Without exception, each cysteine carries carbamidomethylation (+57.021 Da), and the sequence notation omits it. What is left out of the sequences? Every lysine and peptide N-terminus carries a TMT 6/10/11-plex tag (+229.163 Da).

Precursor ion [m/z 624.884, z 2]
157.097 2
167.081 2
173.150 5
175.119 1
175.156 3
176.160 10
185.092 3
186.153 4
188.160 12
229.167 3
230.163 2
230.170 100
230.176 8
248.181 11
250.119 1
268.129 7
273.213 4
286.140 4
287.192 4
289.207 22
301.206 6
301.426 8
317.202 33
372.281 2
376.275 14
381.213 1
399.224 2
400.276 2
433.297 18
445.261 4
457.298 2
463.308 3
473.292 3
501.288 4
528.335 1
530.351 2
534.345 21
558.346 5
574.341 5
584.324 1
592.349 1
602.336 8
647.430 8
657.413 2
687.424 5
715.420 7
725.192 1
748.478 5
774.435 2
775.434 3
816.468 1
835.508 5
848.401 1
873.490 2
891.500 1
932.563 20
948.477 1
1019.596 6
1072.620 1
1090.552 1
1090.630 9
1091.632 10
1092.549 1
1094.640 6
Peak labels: 376.275 [y1 +K]; 433.297 [y2 +G]; 534.345 [y3 +T]; 647.430 [y4 +L]; 748.478 [y5 +T]; 835.508 [y6 +S]; 932.563 [y7 +P]; 317.202 [b1 +S]; 501.288 [b3 +PS]; 602.336 [b4 +T]; 715.420 [b5 +L]; 816.468 [b6 +T]; 873.490 [b7 +G]; 584.324 [b4-H2O]; 289.207 [a1]; 473.292 [a3]; 574.341 [a4]; 687.424 [a5]; 268.129 [internal-PST-H2O]; 286.140 [internal-PST]; 399.224 [internal-PSTL]; 230.170 [intact tag]
Putative peptide: SPSTLTGK
Confidence: 0.99
PTMs: only the fixed ones | Molecular formula: C49[13C]8H99N11[15N]2O17 | Bond coverage: 7 of 7 | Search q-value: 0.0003 | From protein: Signal-induced proliferation-associated 1-like protein 2 (Sipa1l2, Q80TE4) | Protein's organism: Mus musculus | Observed mass: 1247.753 Da

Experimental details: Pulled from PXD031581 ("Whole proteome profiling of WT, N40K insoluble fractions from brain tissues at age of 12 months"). Material from Mus musculus was analysed. Sample details: run type: fraction series; material: hippocampus; time: 12 months of age; extract: RIPA-insoluble fraction (8 M urea, 2% SDS); tmt mix: wild type and N40K transgenic; fraction: 15. Digestion enzyme: trypsin. The measurements used Q Exactive HF as the mass spectrometer and HCD for fragmentation.